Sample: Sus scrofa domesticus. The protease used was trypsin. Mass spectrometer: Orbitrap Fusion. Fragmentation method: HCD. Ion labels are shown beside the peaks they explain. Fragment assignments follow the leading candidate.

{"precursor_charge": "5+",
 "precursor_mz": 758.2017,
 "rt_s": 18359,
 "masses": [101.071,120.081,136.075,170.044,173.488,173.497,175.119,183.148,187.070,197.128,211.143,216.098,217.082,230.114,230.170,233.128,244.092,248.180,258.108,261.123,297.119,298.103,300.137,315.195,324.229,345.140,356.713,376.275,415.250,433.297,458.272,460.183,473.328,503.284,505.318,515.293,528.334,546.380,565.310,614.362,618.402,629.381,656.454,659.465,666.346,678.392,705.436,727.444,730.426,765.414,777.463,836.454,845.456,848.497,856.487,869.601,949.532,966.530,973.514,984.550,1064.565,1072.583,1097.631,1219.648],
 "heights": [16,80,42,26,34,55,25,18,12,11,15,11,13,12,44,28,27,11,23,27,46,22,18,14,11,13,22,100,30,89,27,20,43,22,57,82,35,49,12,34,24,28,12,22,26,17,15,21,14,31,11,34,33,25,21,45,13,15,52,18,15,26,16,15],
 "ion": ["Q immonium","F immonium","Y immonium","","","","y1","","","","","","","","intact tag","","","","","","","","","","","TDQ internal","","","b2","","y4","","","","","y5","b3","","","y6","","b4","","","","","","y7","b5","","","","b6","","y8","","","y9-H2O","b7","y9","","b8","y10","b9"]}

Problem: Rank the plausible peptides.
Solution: (tmt)-GQLTTDQVFPYPSVLNEDQTQVLQELVGPVSR, very high

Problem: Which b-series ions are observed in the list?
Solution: b2, b3, b4, b5, b6, b7, b8 and b9.

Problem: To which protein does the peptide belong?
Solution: Very long-chain specific acyl-CoA dehydrogenase, mitochondrial (ACADVL, A0A0B8RTA8), residues 77 to 108.